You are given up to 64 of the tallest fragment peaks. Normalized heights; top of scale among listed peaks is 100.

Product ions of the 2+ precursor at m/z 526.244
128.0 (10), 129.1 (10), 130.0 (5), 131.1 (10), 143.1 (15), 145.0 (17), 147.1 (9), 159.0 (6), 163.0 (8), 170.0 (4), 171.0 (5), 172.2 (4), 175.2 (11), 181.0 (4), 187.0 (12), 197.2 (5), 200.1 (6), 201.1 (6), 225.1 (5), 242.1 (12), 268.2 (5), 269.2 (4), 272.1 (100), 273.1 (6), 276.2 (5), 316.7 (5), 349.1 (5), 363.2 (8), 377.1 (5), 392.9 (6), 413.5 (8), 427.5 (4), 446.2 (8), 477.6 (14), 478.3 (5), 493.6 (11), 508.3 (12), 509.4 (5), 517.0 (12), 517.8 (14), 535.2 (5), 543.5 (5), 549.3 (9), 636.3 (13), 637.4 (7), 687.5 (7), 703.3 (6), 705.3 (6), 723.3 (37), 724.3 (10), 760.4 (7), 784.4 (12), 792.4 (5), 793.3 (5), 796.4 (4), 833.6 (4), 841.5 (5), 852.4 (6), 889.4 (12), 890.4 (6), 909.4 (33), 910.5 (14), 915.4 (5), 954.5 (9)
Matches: {"AAGESSWSTR": "99%"}
Modifications: none; Share of listed intensity explained: 28%; Cleavages seen: 8 of 9; Order not shown by the fragments: none
Labelled peaks: y1 +R (175.2); y2 +T (276.2); y3 +S (363.2); y4 +W (549.3); y5 +S (636.3); y6 +S (723.3); y7 +E (852.4); y8 +G (909.4); b2 +AA (143.1); b3 +G (200.1); y6-H2O (705.3); y5 isotope (637.4); y6 isotope (724.3); y8 isotope (910.5)

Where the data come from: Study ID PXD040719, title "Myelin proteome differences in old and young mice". The sample material stems from Mus musculus. The sample: strain: C57BL/6J; material: sciatic nerve myelin fraction (pooled nerves); extract: myelin isolated by sucrose gradient ultracentrifugation. Enzymatic digestion was performed using trypsin. The mass spectrometer used was Orbitrap Fusion Lumos, with HCD as the fragmentation method. Expect fragment mass errors of up to 0.5 m/z.